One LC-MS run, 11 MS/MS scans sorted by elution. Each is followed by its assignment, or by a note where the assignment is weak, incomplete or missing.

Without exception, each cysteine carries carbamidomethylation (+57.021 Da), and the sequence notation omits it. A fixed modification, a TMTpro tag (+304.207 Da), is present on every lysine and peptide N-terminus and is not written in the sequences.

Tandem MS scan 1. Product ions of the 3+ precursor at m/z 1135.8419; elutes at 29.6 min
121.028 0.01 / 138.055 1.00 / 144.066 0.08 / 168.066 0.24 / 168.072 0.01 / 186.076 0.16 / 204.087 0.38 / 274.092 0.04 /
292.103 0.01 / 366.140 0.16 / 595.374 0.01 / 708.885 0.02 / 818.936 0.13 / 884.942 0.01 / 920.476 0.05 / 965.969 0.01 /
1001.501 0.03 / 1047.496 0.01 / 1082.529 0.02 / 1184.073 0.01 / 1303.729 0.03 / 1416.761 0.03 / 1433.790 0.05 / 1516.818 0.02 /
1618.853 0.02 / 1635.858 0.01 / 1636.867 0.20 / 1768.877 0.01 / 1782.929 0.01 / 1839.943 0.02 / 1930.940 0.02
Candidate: unidentified

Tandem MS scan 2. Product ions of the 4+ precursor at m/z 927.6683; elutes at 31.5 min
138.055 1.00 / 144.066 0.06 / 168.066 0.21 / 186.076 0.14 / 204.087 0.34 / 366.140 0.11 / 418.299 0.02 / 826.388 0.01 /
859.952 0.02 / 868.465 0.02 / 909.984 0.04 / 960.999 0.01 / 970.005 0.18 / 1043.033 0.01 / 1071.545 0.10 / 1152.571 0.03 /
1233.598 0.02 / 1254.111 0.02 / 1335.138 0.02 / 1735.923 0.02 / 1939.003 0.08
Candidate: IHQN[Glycan:HexNAc5Hex5Fuc1]ITYQVCR [0.90]
Error: +2.5 ppm
Species: Homo sapiens
Residues the ladder does not order: H2-I5, T6-R11
Interpreted peaks:
oxonium HexNAc fragment: 138.055
oxonium HexNAc fragment: 144.066
oxonium HexNAc-2H2O: 168.066
oxonium HexNAc-H2O: 186.076
oxonium HexNAc: 204.087
oxonium HexHexNAc: 366.140
b1: 418.299
y6: 826.388
Y0²⁺: 868.465
Y1²⁺: 970.005
Y1+Fuc²⁺: 1043.033
Y2²⁺: 1071.545
Y3²⁺: 1152.571
Y4²⁺: 1233.598
Y0: 1735.923
Y1: 1939.003

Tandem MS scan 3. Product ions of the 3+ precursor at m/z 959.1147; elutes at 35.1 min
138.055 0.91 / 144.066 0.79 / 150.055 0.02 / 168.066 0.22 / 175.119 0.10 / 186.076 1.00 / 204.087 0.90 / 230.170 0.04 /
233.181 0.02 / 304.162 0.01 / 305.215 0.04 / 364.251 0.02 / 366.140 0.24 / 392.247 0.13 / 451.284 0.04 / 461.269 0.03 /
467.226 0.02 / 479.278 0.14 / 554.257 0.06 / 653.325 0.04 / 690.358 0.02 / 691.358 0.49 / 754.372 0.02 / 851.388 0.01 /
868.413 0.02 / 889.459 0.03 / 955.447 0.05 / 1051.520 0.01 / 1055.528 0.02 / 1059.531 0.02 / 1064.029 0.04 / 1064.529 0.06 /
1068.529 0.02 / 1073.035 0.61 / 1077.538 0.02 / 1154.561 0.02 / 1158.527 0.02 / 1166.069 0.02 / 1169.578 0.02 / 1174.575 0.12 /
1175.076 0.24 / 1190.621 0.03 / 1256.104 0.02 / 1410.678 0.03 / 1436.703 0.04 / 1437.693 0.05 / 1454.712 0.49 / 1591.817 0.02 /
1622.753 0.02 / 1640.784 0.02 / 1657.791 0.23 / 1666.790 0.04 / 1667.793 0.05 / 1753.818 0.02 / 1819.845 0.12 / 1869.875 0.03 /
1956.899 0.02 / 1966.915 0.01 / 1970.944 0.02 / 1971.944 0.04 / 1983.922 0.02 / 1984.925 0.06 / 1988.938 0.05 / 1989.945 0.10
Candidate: SSPDPTSTLSNTVSYER, carrying O-linked sugar of composition HexNAc2Hex2 (+730.264 Da) at an undetermined site [0.90]
Interpreted peaks:
oxonium HexNAc fragment: 138.055
oxonium HexNAc fragment: 144.066
oxonium HexNAc-2H2O: 168.066
y1: 175.119
oxonium HexNAc-H2O: 186.076
oxonium HexNAc: 204.087
y2: 304.162
whole tag: 305.215
a1: 364.251
oxonium HexHexNAc: 366.140
b1: 392.247
a2: 451.284
b2-H2O: 461.269
y3: 467.226
b2: 479.278
y4: 554.257
y5: 653.325
b4: 691.358
y6: 754.372
y7-NH3: 851.388
y7: 868.413
b6: 889.459
y8: 955.447
b8-H2O: 1059.531
y9: 1068.529
Y0²⁺: 1073.035
b8: 1077.538
y10: 1169.578
Y1²⁺: 1174.575
Y1²⁺ 13C: 1175.076
b9: 1190.621
y13-H2O: 1436.703
y13-NH3: 1437.693
y13: 1454.712
b13: 1591.817
y15: 1666.790
y15 13C: 1667.793
y16: 1753.818
b16: 1970.944
b16 13C: 1971.944

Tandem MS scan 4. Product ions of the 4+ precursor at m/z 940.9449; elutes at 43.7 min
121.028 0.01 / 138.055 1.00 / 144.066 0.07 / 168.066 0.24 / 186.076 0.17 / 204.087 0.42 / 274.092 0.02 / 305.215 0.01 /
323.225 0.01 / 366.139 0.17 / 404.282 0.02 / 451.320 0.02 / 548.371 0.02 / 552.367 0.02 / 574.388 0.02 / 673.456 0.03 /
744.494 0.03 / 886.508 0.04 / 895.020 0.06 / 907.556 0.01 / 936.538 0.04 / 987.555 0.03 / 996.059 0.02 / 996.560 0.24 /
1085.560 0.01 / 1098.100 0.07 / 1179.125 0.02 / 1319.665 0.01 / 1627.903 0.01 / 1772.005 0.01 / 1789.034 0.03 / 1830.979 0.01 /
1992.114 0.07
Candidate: VGLVAYSNETK plus an N-glycan near 1972 Da; its composition is open [0.90]
Interpreted peaks:
oxonium HexNAc fragment: 138.055
oxonium HexNAc fragment: 144.066
oxonium HexNAc-2H2O: 168.066
oxonium HexNAc-H2O: 186.076
oxonium HexNAc: 204.087
whole tag: 305.215
oxonium HexHexNAc: 366.139
b1: 404.282
y1: 451.320
y2: 552.367
b3: 574.388
b4: 673.456
b5: 744.494
Y0²⁺: 895.020
b6: 907.556
Y1²⁺: 996.560
Y2²⁺: 1098.100
Y3²⁺: 1179.125
Y0: 1789.034
Y1: 1992.114

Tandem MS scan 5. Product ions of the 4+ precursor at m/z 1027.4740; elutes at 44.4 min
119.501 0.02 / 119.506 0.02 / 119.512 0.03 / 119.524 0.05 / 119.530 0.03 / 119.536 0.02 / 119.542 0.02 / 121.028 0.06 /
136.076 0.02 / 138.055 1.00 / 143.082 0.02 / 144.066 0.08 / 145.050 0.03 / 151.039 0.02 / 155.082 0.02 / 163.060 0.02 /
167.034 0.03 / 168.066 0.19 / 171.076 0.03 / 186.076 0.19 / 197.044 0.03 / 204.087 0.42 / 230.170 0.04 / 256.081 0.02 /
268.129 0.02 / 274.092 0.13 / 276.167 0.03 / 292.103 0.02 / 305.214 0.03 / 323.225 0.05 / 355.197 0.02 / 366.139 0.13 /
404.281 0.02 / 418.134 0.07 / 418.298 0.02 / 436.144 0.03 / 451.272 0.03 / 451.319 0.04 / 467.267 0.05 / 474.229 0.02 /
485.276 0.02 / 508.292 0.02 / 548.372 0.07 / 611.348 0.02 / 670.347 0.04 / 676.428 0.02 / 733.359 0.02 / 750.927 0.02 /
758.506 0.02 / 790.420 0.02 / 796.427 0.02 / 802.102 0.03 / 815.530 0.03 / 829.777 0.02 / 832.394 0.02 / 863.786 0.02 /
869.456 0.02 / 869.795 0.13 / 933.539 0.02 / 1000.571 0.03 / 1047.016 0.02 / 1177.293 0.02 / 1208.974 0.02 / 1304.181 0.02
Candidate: LLANYASQNITYHCK, glycosylated (about 1703 Da of glycan, composition uncertain) [0.90]
Interpreted peaks:
imm. Y: 136.076
oxonium HexNAc fragment: 138.055
oxonium HexNAc fragment: 144.066
oxonium HexNAc-2H2O: 168.066
oxonium HexNAc-H2O: 186.076
oxonium HexNAc: 204.087
whole tag: 305.214
oxonium HexHexNAc: 366.139
b1: 418.298
y1: 451.319
y2: 611.348
Y0³⁺: 802.102
Y1³⁺: 869.795
b6-NH3: 933.539
Y1²⁺: 1304.181

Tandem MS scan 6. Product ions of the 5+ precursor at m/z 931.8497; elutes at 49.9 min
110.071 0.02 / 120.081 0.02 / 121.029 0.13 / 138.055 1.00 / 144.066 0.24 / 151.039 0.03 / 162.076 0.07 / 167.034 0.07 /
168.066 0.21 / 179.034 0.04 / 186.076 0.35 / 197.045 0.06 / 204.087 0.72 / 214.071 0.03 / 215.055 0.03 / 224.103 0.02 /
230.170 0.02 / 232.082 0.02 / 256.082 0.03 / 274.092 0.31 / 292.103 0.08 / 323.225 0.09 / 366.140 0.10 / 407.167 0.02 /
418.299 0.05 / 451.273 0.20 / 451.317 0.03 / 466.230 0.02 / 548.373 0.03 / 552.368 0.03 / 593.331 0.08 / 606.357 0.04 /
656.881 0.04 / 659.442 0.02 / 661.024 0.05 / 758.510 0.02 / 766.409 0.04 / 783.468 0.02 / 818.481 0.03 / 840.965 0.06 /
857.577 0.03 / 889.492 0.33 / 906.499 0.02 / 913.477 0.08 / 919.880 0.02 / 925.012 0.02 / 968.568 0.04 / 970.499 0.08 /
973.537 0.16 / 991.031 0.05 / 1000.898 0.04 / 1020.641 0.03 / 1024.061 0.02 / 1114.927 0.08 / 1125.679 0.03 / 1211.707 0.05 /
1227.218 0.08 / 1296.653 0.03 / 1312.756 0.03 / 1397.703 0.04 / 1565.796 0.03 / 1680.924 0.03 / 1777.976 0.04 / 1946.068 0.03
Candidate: IM[Oxidation]NSFGPSAATPAPPGVDTPPPSRPEK plus O-linked sugar of composition HexNAc2Hex2NeuAc2 (+1312.455 Da), site not determined [0.90]
Interpreted peaks:
imm. F: 120.081
oxonium HexNAc fragment: 138.055
oxonium HexNAc fragment: 144.066
oxonium HexNAc-2H2O: 168.066
oxonium HexNAc-H2O: 186.076
oxonium HexNAc: 204.087
oxonium NeuAc-H2O: 274.092
oxonium NeuAc: 292.103
oxonium HexHexNAc: 366.140
b1: 418.299
y1: 451.317
PPGVD internal: 466.230
y14³⁺: 593.331
y8²⁺: 606.357
y9²⁺: 656.881
b4: 766.409
y13²⁺: 840.965
y14²⁺: 889.492
b6-CH4SO: 906.499
b5: 913.477
y15²⁺: 925.012
b6: 970.499
y16²⁺: 973.537
y17²⁺: 1024.061
Y0³⁺: 1114.927
y8: 1211.707
b10: 1296.653
y9: 1312.756
b11: 1397.703
b13: 1565.796
y13: 1680.924
y14: 1777.976
y16: 1946.068

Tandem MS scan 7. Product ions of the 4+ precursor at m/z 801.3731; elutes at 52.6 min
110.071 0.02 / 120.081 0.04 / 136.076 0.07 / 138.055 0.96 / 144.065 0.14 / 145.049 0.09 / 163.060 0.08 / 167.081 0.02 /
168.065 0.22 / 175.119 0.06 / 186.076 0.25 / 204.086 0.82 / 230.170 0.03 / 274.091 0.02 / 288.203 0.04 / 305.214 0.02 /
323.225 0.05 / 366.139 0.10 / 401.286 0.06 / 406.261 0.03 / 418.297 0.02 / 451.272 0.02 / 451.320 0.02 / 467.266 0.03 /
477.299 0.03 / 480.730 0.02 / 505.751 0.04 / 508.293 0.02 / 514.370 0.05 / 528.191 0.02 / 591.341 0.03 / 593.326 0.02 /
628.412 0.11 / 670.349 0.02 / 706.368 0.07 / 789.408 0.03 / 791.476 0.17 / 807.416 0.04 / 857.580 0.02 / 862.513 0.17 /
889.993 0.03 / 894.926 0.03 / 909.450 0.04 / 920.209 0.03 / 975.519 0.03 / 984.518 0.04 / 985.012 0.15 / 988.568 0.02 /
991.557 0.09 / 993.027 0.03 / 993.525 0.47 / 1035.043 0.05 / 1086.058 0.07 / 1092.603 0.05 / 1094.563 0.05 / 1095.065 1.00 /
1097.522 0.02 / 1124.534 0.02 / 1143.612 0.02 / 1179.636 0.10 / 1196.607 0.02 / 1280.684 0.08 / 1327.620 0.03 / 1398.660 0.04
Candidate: TAN[Glycan:HexNAc2Hex5]DTSTEAYNLLLR [0.90]
Error: +0.4 ppm
Species: Homo sapiens
Residues the ladder does not order: none
Interpreted peaks:
imm. Y: 136.076
oxonium HexNAc fragment: 138.055
oxonium HexNAc fragment: 144.065
oxonium HexNAc-2H2O: 168.065
y1: 175.119
oxonium HexNAc-H2O: 186.076
oxonium HexNAc: 204.086
y2: 288.203
whole tag: 305.214
oxonium HexHexNAc: 366.139
y3: 401.286
b1: 406.261
b2: 477.299
y4: 514.370
oxonium Hex2HexNAc: 528.191
b3: 591.341
y5: 628.412
b4: 706.368
b5-H2O: 789.408
y6: 791.476
b5: 807.416
y7: 862.513
y8: 991.557
Y0²⁺: 993.525
y9: 1092.603
Y1²⁺: 1095.065
b8: 1124.534
y10: 1179.636
Y2²⁺: 1196.607
y11: 1280.684

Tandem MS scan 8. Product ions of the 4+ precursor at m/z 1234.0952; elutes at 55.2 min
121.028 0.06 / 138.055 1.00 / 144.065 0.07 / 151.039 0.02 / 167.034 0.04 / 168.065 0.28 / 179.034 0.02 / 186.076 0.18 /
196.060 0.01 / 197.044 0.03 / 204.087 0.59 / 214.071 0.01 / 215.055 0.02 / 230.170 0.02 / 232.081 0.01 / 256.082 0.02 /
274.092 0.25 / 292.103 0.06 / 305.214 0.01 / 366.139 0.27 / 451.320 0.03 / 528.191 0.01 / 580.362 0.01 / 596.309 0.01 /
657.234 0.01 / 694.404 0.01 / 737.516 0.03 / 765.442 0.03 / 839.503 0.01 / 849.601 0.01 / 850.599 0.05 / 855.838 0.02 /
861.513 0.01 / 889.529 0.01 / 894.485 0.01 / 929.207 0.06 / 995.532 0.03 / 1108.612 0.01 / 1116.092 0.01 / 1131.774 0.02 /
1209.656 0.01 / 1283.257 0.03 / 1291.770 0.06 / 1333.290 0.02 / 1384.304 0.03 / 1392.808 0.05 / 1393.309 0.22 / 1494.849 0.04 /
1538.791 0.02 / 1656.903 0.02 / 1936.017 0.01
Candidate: KIPAINQTITEANEK, glycosylated (about 2351 Da of glycan, composition uncertain) [0.90]
Interpreted peaks:
oxonium HexNAc fragment: 138.055
oxonium HexNAc fragment: 144.065
oxonium HexNAc-2H2O: 168.065
oxonium HexNAc-H2O: 186.076
oxonium HexNAc: 204.087
whole tag: 305.214
oxonium HexHexNAc: 366.139
y1: 451.320
oxonium Hex2HexNAc: 528.191
y2: 580.362
y3: 694.404
b1: 737.516
y4: 765.442
b2: 850.599
Y0³⁺: 861.513
y5: 894.485
Y1³⁺: 929.207
y6: 995.532
y7: 1108.612
b5: 1131.774
y8: 1209.656
Y0²⁺: 1291.770
Y1²⁺: 1393.309
Y2²⁺: 1494.849
Y4²⁺: 1656.903

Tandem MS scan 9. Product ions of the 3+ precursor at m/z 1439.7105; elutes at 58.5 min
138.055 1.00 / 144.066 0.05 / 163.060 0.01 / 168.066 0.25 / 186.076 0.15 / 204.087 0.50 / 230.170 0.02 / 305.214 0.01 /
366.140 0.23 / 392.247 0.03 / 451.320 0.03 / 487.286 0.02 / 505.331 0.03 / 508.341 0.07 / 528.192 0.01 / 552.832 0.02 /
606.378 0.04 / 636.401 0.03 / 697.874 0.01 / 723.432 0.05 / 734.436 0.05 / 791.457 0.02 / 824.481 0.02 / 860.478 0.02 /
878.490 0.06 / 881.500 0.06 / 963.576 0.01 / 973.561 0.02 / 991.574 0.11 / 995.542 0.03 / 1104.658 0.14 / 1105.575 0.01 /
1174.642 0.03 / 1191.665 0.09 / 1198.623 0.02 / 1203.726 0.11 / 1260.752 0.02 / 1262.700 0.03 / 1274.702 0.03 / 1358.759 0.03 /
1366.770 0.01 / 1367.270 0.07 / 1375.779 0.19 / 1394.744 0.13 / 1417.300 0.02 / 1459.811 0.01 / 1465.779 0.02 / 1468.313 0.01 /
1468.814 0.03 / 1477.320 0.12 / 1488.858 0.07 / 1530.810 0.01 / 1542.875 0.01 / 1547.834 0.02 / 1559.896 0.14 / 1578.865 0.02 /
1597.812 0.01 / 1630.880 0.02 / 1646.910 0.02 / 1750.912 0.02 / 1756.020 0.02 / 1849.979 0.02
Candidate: SLTQGSLIVGDLAPVNGTSQGK plus an N-glycan near 1566 Da; its composition is open, taking the precursor as the M+1 isotope peak [0.90]
Interpreted peaks:
oxonium HexNAc fragment: 138.055
oxonium HexNAc fragment: 144.066
oxonium HexNAc-2H2O: 168.066
oxonium HexNAc-H2O: 186.076
oxonium HexNAc: 204.087
whole tag: 305.214
oxonium HexHexNAc: 366.140
b1: 392.247
y1: 451.320
b2: 505.331
y2: 508.341
oxonium Hex2HexNAc: 528.192
b3: 606.378
y3: 636.401
y4: 723.432
b4: 734.436
b5: 791.457
y5: 824.481
b6-H2O: 860.478
b6: 878.490
y6: 881.500
a7: 963.576
b7-H2O: 973.561
b7: 991.574
y7: 995.542
b8: 1104.658
y9-NH3: 1174.642
y9: 1191.665
b9: 1203.726
b10: 1260.752
y10: 1262.700
b11-NH3: 1358.759
b11: 1375.779
Y1²⁺: 1477.320
b12: 1488.858
y13-NH3: 1530.810
b13-NH3: 1542.875
y13: 1547.834
b13: 1559.896
Y2²⁺: 1578.865
y14: 1646.910
b15: 1756.020

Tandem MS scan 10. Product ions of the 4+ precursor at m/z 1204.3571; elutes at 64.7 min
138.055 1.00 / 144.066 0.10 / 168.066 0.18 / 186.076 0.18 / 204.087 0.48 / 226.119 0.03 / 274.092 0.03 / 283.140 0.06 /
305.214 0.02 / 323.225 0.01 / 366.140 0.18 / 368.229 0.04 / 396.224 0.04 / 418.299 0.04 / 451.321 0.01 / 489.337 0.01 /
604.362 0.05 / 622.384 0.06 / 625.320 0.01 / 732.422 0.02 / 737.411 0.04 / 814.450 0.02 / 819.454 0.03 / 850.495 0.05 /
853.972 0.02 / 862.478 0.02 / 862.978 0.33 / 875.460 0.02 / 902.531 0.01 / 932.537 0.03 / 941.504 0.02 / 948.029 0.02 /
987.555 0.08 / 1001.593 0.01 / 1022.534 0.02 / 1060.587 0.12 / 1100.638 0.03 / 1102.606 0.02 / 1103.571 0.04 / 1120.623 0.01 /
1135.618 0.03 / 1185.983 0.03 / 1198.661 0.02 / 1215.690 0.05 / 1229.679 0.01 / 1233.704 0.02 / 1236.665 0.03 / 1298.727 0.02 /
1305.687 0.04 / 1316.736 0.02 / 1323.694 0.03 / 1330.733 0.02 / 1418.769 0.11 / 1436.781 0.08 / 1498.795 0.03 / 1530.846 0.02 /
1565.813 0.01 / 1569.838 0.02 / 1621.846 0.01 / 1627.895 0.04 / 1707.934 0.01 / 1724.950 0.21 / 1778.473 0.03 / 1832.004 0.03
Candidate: unassigned

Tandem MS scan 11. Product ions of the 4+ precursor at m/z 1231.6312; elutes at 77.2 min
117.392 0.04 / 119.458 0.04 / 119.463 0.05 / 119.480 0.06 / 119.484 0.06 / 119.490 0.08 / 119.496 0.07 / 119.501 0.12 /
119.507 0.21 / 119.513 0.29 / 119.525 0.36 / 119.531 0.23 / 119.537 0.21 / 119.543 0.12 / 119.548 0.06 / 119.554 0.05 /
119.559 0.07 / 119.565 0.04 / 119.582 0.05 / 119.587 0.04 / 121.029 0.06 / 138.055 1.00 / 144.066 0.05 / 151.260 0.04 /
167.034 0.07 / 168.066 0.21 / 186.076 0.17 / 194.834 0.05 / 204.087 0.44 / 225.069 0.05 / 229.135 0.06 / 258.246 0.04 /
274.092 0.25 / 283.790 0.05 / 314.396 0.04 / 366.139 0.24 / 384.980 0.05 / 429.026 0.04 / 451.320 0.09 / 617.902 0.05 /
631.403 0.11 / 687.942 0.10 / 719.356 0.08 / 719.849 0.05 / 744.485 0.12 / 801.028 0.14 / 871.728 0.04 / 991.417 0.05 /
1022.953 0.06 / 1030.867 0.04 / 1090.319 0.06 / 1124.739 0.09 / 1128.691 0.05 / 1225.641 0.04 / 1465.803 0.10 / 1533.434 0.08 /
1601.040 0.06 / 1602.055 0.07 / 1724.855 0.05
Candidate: APLGGVILVHLIIPGLNETTVK carrying about 2061 Da of N-glycan of unsettled composition [0.90]
Interpreted peaks:
oxonium HexNAc fragment: 138.055
oxonium HexNAc fragment: 144.066
oxonium HexNAc-2H2O: 168.066
oxonium HexNAc-H2O: 186.076
oxonium HexNAc: 204.087
oxonium HexHexNAc: 366.139
y1: 451.320
b10²⁺: 631.403
b11²⁺: 687.942
b12²⁺: 744.485
b13²⁺: 801.028
Y2³⁺: 1090.319
b9: 1124.739
Y1²⁺: 1533.434
b13: 1601.040
b13 13C: 1602.055

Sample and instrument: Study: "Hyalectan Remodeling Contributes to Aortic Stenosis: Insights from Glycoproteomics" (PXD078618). Species sampled: Homo sapiens. Guanidine HCl extracts of valve leaflets; reduction, alkylation, trypsin/LysC digestion, C18 cleanup, TMTpro 16plex labelling, HILIC-Z glycopeptide enrichment into 16 fractions; nanoLC C18 on Orbitrap Ascend with HCD-alt-EThcD. The sample: material: aortic valve leaflet; extract: guanidine HCl extract, glycopeptide enriched (HILIC-Z); multiplexed groups: control valve, noncalcified and calcified regions of diseased valve, pooled reference. Digestion was done with trypsin. Instrument: Orbitrap Ascend; fragmentation: HCD.